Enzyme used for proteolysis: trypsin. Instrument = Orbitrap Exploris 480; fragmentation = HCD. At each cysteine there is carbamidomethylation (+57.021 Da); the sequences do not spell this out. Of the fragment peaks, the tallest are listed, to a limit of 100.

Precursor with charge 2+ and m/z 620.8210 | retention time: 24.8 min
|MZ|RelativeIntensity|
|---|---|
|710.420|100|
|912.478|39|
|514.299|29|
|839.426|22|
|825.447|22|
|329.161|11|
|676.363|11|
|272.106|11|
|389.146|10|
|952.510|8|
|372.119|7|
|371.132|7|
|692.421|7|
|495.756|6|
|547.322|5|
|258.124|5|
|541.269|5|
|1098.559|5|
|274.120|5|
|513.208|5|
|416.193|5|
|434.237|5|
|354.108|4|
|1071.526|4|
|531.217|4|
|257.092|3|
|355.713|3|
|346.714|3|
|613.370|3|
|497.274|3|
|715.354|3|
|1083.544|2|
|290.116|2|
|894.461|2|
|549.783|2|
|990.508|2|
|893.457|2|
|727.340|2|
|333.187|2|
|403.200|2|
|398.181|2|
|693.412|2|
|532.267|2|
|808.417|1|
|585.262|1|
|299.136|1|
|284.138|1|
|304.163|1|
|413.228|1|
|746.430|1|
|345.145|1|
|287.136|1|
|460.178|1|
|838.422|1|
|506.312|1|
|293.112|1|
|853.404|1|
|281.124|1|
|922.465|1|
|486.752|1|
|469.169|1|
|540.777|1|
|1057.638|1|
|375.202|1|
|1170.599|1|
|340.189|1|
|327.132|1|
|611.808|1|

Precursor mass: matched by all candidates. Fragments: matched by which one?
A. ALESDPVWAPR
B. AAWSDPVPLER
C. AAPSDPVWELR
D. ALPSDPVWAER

Selected: B, AAWSDPVPLER. b and y ions matched: 0 for A, 14 for B, 2 for C and 2 for D.

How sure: 0.99
Peak identities: internal-AW (258.124), internal-WS (274.120), y2-NH3 (287.136), y2 (304.163), b3 (329.161), internal-PLE (340.189), y6++ (355.713), internal-WSD (389.146), b4-H2O (398.181), y7++ (413.228), b4 (416.193), y4-NH3 (497.274), b5-H2O (513.208), y4 (514.299), b5 (531.217), y9-H2O++ (540.777), y9-NH3++ (541.269), y9++ (549.783), y5 (613.370), y6 (710.420), b7 (727.340), y7-NH3 (808.417), y7 (825.447), y8-H2O (894.461), y8 (912.478), y9 (1098.559)